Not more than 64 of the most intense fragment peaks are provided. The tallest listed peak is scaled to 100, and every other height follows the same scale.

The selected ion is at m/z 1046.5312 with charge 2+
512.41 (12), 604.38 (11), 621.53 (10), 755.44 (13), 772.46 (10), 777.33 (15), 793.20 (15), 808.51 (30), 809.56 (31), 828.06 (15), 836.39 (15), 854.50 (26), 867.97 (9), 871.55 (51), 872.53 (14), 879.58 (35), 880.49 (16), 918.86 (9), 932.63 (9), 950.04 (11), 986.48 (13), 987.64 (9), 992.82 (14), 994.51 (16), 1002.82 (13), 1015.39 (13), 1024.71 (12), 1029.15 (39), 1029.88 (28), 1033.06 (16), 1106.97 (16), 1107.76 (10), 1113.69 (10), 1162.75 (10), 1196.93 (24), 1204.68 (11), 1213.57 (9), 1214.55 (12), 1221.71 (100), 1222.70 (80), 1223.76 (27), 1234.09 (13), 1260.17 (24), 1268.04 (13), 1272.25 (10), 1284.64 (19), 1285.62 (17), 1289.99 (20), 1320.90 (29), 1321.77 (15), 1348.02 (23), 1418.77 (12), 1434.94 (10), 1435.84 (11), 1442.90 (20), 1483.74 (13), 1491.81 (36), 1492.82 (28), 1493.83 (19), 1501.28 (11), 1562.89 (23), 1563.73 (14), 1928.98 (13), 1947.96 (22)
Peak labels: y7 at 808.51, y8 at 879.58, y11 at 1221.71, y12 at 1320.90, y13 at 1434.94, y14 at 1491.81, y15 at 1562.89, b8 at 772.46, b9 at 871.55, b10 at 986.48, b12 at 1213.57, b13 at 1284.64, b15 at 1442.90, y11-NH3 at 1204.68, b5-H2O at 512.41, b8-NH3 at 755.44, b9-NH3 at 854.50, b19-NH3 at 1928.98, b9 isotope at 872.53, y8 isotope at 880.49, b10 isotope at 987.64, y11 isotope at 1222.70, b13 isotope at 1285.62, y12 isotope at 1321.77, y13 isotope at 1435.84, y14 isotope at 1492.82, y15 isotope at 1563.73
Potential peptides:
  SITDLAGNVN[Deamidated]NIASADQIFK (prob. 85%)
  SITDLAGNVNN[Deamidated]IASADQIFK (prob. 15%)
The fragments leave the site open.
PTMs: deamidation on N10
Formula: C90H146N24O33
Theoretical neutral mass: 2091.0484 Da
Mass error: -0.3 ppm
Explained intensity: 53%
Residues the ladder does not order: S1-L5, N11-I12, S14-A15, D16-K20

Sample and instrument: Species in the dataset: Bathymodiolus thermophilus and Bathymodiolus azoricus. Proteins were digested with trypsin. Low-resolution MS/MS; allow 0.5 m/z on fragment masses.